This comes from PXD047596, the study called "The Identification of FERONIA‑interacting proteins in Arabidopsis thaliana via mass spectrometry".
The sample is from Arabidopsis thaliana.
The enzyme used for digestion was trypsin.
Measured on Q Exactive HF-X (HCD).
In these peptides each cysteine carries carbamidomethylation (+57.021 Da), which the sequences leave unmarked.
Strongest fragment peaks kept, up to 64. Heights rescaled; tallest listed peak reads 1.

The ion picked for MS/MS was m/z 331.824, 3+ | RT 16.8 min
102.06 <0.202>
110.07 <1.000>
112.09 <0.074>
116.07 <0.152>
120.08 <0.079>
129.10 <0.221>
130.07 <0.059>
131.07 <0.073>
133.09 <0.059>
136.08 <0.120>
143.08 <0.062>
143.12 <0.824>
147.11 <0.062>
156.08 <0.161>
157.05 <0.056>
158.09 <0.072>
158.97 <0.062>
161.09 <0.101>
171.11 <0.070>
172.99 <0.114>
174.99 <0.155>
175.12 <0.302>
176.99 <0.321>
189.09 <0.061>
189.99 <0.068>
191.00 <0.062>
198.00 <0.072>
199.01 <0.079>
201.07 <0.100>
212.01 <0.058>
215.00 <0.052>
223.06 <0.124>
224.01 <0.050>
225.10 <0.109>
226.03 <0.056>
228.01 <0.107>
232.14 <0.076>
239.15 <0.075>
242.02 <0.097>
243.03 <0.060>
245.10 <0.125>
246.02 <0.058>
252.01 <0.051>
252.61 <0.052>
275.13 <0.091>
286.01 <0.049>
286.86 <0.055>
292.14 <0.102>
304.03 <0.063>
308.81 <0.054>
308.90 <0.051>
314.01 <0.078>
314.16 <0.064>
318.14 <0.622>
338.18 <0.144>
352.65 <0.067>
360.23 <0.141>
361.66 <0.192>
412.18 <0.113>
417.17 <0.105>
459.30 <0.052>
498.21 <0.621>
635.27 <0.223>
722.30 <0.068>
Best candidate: GLTSHCYR 99%
Mods: only the fixed ones
Chemical formula: C41H64N14O13S
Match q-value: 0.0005
Neutral mass: 992.450 Da
Annotation: 110.07 is imm. H, 112.09 is imm. R-NH3, 136.08 is imm. Y, 143.12 is a2, 158.09 is y1-NH3, 161.09 is TS-CO internal, 171.11 is b2, 175.12 is y1, 189.09 is TS internal, 225.10 is SH internal, 318.14 is y4^2+, 338.18 is y2, 352.65 is y5-H2O^2+, 361.66 is y5^2+, 412.18 is y6^2+, 498.21 is y3, 635.27 is y4, 722.30 is y5